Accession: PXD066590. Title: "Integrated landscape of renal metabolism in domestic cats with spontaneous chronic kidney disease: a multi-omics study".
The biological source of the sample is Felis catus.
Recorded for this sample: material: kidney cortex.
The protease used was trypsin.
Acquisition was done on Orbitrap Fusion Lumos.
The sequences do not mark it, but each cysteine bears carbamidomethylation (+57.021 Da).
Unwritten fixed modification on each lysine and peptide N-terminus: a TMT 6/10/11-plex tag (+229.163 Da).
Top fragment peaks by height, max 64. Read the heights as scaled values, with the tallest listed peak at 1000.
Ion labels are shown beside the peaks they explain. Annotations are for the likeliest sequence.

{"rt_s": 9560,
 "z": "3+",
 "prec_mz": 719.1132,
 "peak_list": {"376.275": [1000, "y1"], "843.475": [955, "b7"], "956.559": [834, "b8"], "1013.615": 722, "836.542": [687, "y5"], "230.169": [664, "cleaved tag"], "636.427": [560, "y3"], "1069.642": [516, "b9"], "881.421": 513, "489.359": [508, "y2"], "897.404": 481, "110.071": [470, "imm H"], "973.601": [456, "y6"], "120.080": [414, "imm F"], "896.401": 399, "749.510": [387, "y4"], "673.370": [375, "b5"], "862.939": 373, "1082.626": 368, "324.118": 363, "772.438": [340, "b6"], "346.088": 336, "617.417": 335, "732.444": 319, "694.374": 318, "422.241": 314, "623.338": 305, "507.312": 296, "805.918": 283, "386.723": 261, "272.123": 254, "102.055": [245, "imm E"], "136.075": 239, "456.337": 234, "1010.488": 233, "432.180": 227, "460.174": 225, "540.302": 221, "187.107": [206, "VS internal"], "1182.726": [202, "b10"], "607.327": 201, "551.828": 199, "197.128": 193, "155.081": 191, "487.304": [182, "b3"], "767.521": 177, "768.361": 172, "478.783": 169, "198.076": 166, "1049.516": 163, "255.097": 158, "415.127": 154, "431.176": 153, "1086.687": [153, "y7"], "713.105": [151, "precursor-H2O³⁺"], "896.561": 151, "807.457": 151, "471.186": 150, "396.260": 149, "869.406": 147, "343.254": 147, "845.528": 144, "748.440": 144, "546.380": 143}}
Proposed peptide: AVSGEVALIIHSLFLK - secure, 99%
Elemental formula: C96[13C]8H173N21[15N]2O25
Theoretical neutral mass: 2154.3182 Da
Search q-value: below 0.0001
Protein match: Acyl-coenzyme A oxidase (ACOX2, A0ABI7YSE2)
Residues: 109-124
Taxon: Felis catus
Observed mass: 2154.318 Da